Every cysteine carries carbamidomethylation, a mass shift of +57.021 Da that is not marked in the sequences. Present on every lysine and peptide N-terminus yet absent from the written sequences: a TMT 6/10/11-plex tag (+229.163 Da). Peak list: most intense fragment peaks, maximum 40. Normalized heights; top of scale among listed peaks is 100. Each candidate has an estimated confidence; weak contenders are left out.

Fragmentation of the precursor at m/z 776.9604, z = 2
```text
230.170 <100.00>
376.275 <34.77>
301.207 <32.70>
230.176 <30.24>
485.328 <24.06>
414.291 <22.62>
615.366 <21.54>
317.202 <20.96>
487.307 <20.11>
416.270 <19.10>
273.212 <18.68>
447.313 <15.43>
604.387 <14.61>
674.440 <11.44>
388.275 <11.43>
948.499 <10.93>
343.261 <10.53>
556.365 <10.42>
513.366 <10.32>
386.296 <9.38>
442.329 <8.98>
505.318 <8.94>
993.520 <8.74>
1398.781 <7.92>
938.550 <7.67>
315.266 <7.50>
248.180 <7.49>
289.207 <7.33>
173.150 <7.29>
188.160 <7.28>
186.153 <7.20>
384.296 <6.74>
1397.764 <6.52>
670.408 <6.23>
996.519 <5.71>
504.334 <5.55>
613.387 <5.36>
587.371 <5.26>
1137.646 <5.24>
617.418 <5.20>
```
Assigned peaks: {"376.28": "y1", "447.31": "y2", "617.42": "y4", "674.44": "y5", "938.55": "y7", "1137.65": "y9", "317.20": "b1", "416.27": "b2", "487.31": "b3", "615.37": "b4", "993.52": "b8", "289.21": "a1", "388.28": "a2", "587.37": "a4", "230.17": "cleaved tag"}
Peptide call: SVAQYTGGIAK
How sure: 99%
Modified residues: only the fixed ones
Monoisotopic mass: 1551.9026 Da
Share of listed intensity explained: 50%
Bonds covered: 9 of 10
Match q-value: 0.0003
Protein: Mitochondrial-processing peptidase subunit alpha (PMPCA, Q10713)
Location: 289-299
Species: Homo sapiens
Residues whose order the peaks leave open: Y5-T6
Likely interfering peptide: ALAAGGYDVEK, charge 2, m/z 776.44; its peaks: b2 414.29, b3 485.33, y2 505.32, b4 556.37, y3 604.39, b5 613.39, b6 670.41, b8 948.50, y7 996.52

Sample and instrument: The sample material stems from Homo sapiens. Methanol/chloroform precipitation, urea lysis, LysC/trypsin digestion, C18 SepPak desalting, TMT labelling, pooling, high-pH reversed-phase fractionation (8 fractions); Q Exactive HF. Sample conditions: run type: fraction series; material: cells; fraction: 5. Peptides were produced with trypsin as the protease. Instrument = Q Exactive HF; fragmentation = HCD.